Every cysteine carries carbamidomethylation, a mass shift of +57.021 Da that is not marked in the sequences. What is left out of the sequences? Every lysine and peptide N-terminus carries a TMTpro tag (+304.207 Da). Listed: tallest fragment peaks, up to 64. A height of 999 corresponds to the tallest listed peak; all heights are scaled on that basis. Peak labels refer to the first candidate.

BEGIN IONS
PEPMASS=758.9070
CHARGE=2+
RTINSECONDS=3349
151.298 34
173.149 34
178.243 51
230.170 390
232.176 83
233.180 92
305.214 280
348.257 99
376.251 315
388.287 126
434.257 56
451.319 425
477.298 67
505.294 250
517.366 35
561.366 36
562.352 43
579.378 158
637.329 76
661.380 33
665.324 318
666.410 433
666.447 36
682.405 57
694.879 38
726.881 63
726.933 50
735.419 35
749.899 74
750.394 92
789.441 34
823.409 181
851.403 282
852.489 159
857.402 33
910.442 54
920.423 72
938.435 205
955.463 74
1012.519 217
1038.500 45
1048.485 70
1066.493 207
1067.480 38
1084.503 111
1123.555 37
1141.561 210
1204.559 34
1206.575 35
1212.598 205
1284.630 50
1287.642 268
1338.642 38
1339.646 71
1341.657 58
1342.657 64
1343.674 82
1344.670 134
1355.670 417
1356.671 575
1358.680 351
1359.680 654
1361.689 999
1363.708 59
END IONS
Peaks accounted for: 305.214 -> whole tag, 348.257 -> a1, 376.251 -> b1, 451.319 -> y1, 477.298 -> a2, 505.294 -> b2, 561.366 -> y2-H2O, 562.352 -> y2-NH3, 579.378 -> y2, 637.329 -> a3, 665.324 -> b3, 666.410 -> y3, 749.899 -> p-H2O^2, 750.394 -> p-NH3^2, 823.409 -> a4, 851.403 -> b4, 852.489 -> y4, 910.442 -> a5, 920.423 -> b5-H2O, 938.435 -> b5, 1012.519 -> y5, 1038.500 -> a6, 1048.485 -> b6-H2O, 1066.493 -> b6, 1123.555 -> y6-H2O, 1141.561 -> y6
Top hit: AECWSQK (near certain, 99%)
Mods: only the fixed ones
Elemental formula: C54[13C]14H107N13[15N]4O19S
Mass error: -0.4 ppm
Intensity explained: 44%
Bond coverage: 6 of 6
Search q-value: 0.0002
Source protein: 5'-3' exoribonuclease 1 (XRN1, Q8IZH2)
Protein positions: 1302-1308
Protein's organism: Homo sapiens
Residues the ladder does not order: none

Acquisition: Sample origin: Homo sapiens. Sample conditions: strain: GSC456; material: glioblastoma stem cells; health: glioblastoma; fraction: 04. The peptides come from proteins digested with trypsin. Instrument: Orbitrap Fusion Lumos (fragmentation by HCD).